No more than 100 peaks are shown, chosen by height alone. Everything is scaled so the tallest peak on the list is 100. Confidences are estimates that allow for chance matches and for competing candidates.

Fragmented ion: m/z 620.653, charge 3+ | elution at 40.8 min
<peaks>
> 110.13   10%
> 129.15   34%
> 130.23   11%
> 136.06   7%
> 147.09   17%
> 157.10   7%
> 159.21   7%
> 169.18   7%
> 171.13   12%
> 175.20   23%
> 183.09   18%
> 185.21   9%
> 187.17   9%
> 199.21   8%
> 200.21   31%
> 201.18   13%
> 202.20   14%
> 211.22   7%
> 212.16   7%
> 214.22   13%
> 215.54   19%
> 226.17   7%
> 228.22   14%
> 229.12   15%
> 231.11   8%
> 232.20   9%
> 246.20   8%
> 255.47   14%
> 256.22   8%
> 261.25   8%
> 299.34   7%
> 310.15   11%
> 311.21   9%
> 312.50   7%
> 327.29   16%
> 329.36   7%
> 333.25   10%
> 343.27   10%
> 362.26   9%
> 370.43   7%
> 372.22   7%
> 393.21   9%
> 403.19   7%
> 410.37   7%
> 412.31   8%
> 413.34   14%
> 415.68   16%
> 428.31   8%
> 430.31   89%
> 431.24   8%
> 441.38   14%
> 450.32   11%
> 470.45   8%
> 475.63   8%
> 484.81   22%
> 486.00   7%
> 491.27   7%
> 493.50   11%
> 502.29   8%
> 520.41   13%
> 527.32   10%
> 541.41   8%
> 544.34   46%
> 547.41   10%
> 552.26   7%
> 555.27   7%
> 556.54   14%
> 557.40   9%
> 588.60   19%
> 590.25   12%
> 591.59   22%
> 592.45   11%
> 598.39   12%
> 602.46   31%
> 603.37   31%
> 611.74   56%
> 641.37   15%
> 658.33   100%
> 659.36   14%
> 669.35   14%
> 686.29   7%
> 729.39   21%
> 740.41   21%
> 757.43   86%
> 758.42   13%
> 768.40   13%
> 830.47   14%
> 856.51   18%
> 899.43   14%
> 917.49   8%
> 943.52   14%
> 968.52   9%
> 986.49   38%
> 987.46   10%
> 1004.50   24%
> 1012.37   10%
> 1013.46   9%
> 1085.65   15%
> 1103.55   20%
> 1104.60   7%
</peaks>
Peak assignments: y1-H2O+ 157.10, y1+ 175.20, a2+ 200.21, b2-NH3+ 211.22, b2+ 228.22, y2+ 232.20, a3+ 299.34, b3+ 327.29, y3+ 333.25, b4-H2O+ 410.37, y4-H2O+ 412.31, b4+ 428.31, y4+ 430.31, y4+ isotope 431.24, b9-H2O++ 450.32, y5-NH3+ 527.32, y5+ 544.34, b11++ 552.26, y6-NH3+ 641.37, y6+ 658.33, y6+ isotope 659.36, b7+ 729.39, y7-NH3+ 740.41, y7+ 757.43, y7+ isotope 758.42, b8+ 830.47, y8+ 856.51, b9+ 917.49, y9+ 943.52, b10-H2O+ 986.49, b10-H2O+ isotope 987.46, b10+ 1004.50, b11+ 1103.55, b11+ isotope 1104.60
Likeliest peptide: KVVTEGDTSSVVNNPTGR
How sure: 99%
Molecular formula: C76H130N24O30 | Intensity explained: 47% | Residues whose order the peaks leave open: K1-V2, E5-D7

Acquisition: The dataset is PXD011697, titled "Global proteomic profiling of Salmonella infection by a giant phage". Experimental condition: organism: Salmonella enterica serovar Typhimurium; material: cells; medium: M9CA medium with glucose. For digestion, trypsin was used. Analysis was carried out on Orbitrap Fusion Lumos. Fragments were measured at unit resolution, so match them within 0.5 m/z.